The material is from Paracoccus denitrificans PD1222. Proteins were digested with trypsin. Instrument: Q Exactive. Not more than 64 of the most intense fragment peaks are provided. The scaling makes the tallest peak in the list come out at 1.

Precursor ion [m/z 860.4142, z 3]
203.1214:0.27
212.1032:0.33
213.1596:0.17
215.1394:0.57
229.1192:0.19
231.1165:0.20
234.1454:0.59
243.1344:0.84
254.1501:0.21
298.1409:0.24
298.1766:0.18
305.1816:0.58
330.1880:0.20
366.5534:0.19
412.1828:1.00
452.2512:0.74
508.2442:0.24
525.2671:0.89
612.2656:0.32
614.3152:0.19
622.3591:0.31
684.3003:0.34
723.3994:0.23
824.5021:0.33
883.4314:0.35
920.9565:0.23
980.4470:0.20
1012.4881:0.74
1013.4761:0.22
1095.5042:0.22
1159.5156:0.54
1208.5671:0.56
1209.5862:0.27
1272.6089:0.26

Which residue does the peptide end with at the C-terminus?
Lysine, i.e. K.

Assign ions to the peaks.
212.1032 [b2]; 213.1596 [int(VI)]; 215.1394 [int(EL-CO)]; 229.1192 [int(DI)]; 234.1454 [y2]; 243.1344 [int(EL)]; 298.1409 [int(PAE)]; 305.1816 [y3]; 412.1828 [b4]; 452.2512 [y4]; 508.2442 [b5-NH3]; 525.2671 [b5]; 622.3591 [y6]; 684.3003 [int(PWGDID)]; 723.3994 [y7]; 883.4314 [y8]; 980.4470 [b9]; 1012.4881 [y9]; 1159.5156 [y10]; 1208.5671 [b11]; 1272.6089 [y11]

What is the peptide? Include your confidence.
NPAELPWGDIDVIM[Oxidation]EC[Carbamidomethyl]TGIFASK
Posterior probability: 99%

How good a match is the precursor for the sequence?
The deviation from the calculated m/z of 860.4101 is +4.8 ppm.

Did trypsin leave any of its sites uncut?
Zero.

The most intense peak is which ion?
The peak at m/z 412.1828 comes from b4, that is, the first 4 residues (NPAE), charge 1+.

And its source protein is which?
Glyceraldehyde-3-phosphate dehydrogenase (Pden_4465, A1BAI5), residues 81 to 103.